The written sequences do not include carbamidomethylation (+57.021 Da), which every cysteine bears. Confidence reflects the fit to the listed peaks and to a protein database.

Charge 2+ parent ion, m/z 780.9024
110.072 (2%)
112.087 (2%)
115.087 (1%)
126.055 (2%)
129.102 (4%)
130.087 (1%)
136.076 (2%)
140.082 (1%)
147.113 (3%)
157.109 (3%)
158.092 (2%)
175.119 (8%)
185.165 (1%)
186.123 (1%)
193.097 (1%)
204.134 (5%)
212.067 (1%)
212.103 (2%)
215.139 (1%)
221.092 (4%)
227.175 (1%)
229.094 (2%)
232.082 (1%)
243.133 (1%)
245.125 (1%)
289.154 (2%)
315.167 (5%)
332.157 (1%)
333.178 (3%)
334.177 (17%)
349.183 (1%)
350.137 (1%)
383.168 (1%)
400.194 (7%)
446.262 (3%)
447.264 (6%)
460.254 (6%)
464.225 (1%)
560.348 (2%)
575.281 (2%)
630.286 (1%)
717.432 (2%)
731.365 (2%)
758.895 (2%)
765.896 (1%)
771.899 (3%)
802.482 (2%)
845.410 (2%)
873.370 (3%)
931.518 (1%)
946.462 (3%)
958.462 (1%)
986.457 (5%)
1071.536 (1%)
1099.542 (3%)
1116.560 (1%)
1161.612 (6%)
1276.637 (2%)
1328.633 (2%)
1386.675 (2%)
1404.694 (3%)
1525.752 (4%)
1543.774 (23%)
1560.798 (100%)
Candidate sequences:
1) RQDTEENIILSSR - secure, 99%
Chemical formula: C63H109N21O25 | Calculated monoisotopic mass: 1559.7903 Da | Bonds covered: 10 of 12 | Residues the ladder does not order: T4-E5
Fragment annotation: {"112.087": "immonium R-NH3", "157.109": "y1-H2O", "158.092": "y1-NH3", "175.119": "y1", "245.125": "y2-NH3", "332.157": "y3-NH3", "349.183": "y3", "383.168": "b3-NH3", "400.194": "b3", "630.286": "b5", "771.899": "p-H2O²⁺", "802.482": "y7", "873.370": "b7", "931.518": "y8", "958.462": "a8", "986.457": "b8", "1099.542": "b9", "1161.612": "y10", "1276.637": "y11", "1386.675": "b12", "1404.694": "y12", "1560.798": "p"}

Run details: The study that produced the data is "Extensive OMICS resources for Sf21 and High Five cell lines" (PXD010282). Organisms in this study: Spodoptera frugiperda and Trichoplusia ni. Sample conditions: strain: Sf21; material: cells; extract: tryptic peptides, high pH reversed-phase prefractionated; method: MaxQuant Andromeda peak list, HCD FTMS. Digestion was done with trypsin. Processing: isotope clusters collapsed and converted to charge 1; other peaks left as measured.